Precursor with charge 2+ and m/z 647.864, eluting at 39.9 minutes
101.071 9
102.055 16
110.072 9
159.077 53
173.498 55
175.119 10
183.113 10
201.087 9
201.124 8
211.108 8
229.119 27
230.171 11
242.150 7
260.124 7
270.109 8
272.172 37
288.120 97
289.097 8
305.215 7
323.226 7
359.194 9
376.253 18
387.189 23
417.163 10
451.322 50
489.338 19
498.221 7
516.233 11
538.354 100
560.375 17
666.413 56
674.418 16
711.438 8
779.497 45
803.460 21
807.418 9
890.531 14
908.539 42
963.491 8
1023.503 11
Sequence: SAEVELQSK[+304.2071] - 0.99
Mods: a TMTpro tag on K9
Calculated mass: 1293.7101 Da
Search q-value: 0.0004
Source protein: Plectin (Plec, Q9QXS1)
Position in protein: 1718-1726
Taxon: Mus musculus
Fragment annotation:
101.07,imm(Q)
102.06,imm(E)
159.08,b2
201.09,internal AE
201.12,internal EV-CO
211.11,internal EV-H2O
229.12,internal EV
242.15,internal LQ
260.12,a3
270.11,b3-H2O
288.12,b3
305.22,whole tag
359.19,a4
387.19,b4
451.32,y1
498.22,b5-H2O
516.23,b5
538.35,y2
666.41,y3
779.50,y4
890.53,y5-H2O
908.54,y5

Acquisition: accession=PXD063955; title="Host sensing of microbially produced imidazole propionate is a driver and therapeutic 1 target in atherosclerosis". Biological source: Mus musculus. Proteins were digested with trypsin. The instrument in this experiment was Orbitrap Fusion; ions were fragmented by HCD.